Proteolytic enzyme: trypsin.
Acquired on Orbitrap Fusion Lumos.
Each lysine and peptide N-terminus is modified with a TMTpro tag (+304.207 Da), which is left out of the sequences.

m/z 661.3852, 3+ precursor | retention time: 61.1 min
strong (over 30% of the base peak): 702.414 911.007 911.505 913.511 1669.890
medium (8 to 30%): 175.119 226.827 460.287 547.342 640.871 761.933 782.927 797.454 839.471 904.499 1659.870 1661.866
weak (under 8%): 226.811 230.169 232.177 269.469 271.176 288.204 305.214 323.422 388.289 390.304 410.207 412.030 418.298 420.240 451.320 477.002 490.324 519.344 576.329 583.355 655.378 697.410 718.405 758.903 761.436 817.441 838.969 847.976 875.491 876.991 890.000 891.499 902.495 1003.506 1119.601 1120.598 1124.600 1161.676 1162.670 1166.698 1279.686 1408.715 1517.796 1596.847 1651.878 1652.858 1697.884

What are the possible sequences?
{"LEKGEDLEATIR": "almost certain, 99%"}

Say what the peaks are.
175.119: y1; 288.204: y2; 460.287: y4; 702.414: y6; 817.441: y7; 1003.506: y9; 718.405: y10++; 782.927: y11++; 418.298: b1; 547.342: b2; 490.324: b3++; 583.355: b5++; 640.871: b6++; 697.410: b7++; 761.933: b8++; 797.454: b9++; 847.976: b10++; 271.176: y2-NH3; 838.969: b10-H2O++; 839.471: b10-NH3++; 390.304: a1; 519.344: a2; 655.378: parent-H2O+++; 305.214: cleaved tag

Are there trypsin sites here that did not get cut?
Missed cleavage count: 1; located after K3.